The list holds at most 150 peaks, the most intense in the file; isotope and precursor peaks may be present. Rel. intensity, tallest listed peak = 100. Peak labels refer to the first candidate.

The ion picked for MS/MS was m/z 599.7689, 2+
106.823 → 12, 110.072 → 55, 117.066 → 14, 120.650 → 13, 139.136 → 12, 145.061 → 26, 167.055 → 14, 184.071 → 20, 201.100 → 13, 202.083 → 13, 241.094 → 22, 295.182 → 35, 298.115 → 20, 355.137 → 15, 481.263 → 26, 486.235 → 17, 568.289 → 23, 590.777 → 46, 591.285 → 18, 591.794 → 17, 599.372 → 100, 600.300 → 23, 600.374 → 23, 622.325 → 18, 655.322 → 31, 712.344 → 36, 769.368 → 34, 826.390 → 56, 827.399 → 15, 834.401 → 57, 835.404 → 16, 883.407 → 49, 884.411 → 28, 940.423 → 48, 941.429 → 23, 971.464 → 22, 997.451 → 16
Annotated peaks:
295.182 y3+ +GGR(+6.02)
481.263 y4+ +W
568.289 y5+ +S
655.322 y6+ +S
712.344 y7+ +G
769.368 y8+ +G
826.390 y9+ +G
883.407 y10+ +G
940.423 y11+ +G
997.451 y12+ +G
145.061 b2+ +SG
202.083 b3+ +G
184.071 b3-H2O+
241.094 b4-H2O+
298.115 b5-H2O+
355.137 b6-H2O+
117.066 a2+
827.399 y9+ isotope
884.411 y10+ isotope
941.429 y11+ isotope
Call: SGGGGGGGGSSWGGR(+6.02) (prob. 0.99)
Calculated monoisotopic mass: 1197.5218 Da
Intensity explained: 53%
Cleavages seen: 11 of 14
Protein: Heterogeneous nuclear ribonucleoprotein A0 (HNRNPA0, Q13151)
Taxon: Homo sapiens

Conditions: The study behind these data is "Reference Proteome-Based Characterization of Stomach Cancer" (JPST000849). The origin of the sample is Homo sapiens. Experimental condition: strain: MKN-74; material: cells; health: stomach cancer; fraction: fraction 7. Protein digestion was performed with trypsin. The instrument in this experiment was Q Exactive; ions were fragmented by HCD.